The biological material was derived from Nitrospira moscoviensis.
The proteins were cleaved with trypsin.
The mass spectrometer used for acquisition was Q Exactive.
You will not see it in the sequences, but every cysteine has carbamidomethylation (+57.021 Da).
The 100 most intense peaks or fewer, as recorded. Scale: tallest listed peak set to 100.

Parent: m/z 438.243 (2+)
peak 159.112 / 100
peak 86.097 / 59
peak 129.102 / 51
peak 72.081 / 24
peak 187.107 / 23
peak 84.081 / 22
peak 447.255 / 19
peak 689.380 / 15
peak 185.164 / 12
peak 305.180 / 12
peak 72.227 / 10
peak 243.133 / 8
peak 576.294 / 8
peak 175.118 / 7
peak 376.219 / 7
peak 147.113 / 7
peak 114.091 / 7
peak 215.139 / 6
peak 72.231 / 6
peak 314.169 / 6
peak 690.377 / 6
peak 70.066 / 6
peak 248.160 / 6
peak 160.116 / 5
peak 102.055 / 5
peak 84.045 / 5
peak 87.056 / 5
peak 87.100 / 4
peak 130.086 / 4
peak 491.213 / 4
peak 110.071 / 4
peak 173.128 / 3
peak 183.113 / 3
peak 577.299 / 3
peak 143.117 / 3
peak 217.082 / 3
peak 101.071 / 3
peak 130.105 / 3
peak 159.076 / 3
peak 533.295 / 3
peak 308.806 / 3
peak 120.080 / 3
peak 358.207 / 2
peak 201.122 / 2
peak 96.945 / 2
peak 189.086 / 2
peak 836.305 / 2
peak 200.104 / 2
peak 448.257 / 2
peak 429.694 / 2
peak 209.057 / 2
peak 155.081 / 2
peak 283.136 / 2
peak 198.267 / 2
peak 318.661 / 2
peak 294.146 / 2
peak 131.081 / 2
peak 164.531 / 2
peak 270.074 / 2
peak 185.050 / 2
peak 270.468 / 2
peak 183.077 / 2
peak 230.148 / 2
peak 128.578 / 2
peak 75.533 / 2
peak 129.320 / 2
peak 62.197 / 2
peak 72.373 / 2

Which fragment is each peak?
{"72.08": "V immonium", "84.05": "E-H2O immonium", "84.08": "K-NH3 immonium", "86.10": "L/I immonium", "87.10": "L/I immonium isotope", "102.06": "E immonium", "129.10": "y1-H2O", "130.09": "y1-NH3", "130.11": "y1-H2O isotope", "131.08": "internal GT-CO", "147.11": "y1", "159.08": "internal GT", "159.11": "a2", "160.12": "a2 isotope", "187.11": "b2", "200.10": "internal AAG", "215.14": "internal LE-CO", "230.15": "y2-H2O", "243.13": "internal LE", "248.16": "y2", "305.18": "y3", "314.17": "internal LEA", "358.21": "y4-H2O", "376.22": "y4", "447.26": "y5", "448.26": "y5 isotope", "576.29": "y6", "577.30": "y6 isotope", "689.38": "y7", "690.38": "y7 isotope"}

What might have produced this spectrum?
1) SVLEAAGTK (prob. 99%)